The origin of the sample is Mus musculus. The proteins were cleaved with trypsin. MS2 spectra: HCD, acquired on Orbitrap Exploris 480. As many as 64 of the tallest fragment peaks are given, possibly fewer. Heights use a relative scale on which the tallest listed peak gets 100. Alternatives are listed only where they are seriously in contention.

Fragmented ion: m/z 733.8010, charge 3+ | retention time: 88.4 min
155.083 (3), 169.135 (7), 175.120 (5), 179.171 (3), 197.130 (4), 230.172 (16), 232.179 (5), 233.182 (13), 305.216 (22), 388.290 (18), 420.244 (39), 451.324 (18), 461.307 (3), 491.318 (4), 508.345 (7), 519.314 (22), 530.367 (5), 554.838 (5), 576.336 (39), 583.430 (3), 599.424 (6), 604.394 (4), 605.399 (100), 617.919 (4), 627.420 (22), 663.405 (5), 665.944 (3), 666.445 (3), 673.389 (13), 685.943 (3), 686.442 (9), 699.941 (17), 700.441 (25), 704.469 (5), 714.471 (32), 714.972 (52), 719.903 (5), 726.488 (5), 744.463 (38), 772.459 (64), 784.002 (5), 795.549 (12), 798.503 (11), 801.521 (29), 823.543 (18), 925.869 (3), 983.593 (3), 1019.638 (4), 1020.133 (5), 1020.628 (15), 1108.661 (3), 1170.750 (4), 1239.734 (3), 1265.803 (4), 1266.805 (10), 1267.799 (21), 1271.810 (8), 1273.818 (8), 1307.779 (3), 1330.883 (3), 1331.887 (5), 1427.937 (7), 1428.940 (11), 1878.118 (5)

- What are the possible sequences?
  (+304.21)-DVGPVPPK(+304.21)PVPGK(+304.21) (firm)

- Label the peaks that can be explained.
  y(3) (605.399); b(5) (772.459); y(8)++ 13C (714.972); b(3) (576.336); b(1) (420.244); a(5) (744.463); y(8)++ (714.471); y(5) (801.521); b(8)++ 13C (700.441); intact tag (305.216); b(2) (519.314); int PPK(+304.21) (627.420); y(1) (451.324); int PVPPK(+304.21) (823.543); b(8)++ (699.941); b(4) (673.389); y(8) 13C (1428.940); int PV-CO (169.135); y(2) (508.345); y(8) (1427.937); int PK(+304.21) (530.367); y(4) (704.469); int VPPK(+304.21) (726.488); int PV (197.130); a(2) (491.318); y(7)++ 13C (666.445); y(7)++ (665.944); y(7) (1330.883); int GP (155.083)

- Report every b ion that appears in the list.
  b1, b2, b3, b4, b5 and b8.